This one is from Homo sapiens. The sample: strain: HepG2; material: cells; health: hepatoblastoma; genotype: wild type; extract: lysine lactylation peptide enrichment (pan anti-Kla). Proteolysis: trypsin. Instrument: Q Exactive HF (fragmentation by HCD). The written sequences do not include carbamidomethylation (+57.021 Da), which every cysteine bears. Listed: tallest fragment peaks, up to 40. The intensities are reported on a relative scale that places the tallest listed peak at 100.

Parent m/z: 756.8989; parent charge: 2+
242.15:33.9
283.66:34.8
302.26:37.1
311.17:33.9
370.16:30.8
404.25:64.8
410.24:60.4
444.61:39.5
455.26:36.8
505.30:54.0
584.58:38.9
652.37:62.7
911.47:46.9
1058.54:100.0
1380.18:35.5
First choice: GLANVFCVFTK(+72.02)GK, good, 90%
Modifications: lactylation on K11 | Calculated mass: 1511.7806 Da | Error: +1.7 ppm | Bond coverage: 6 of 12 | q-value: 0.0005 | Protein match: Tumor necrosis factor alpha-induced protein 2 (TNFAIP2, Q03169) | Protein positions: 39-51 | Species: Homo sapiens | Neutral mass: 1511.783 Da
Marked peaks:
m/z 242.15: b3
m/z 404.25: y3
m/z 455.26: b5
m/z 505.30: y4
m/z 652.37: y5
m/z 911.47: y7
m/z 1058.54: y8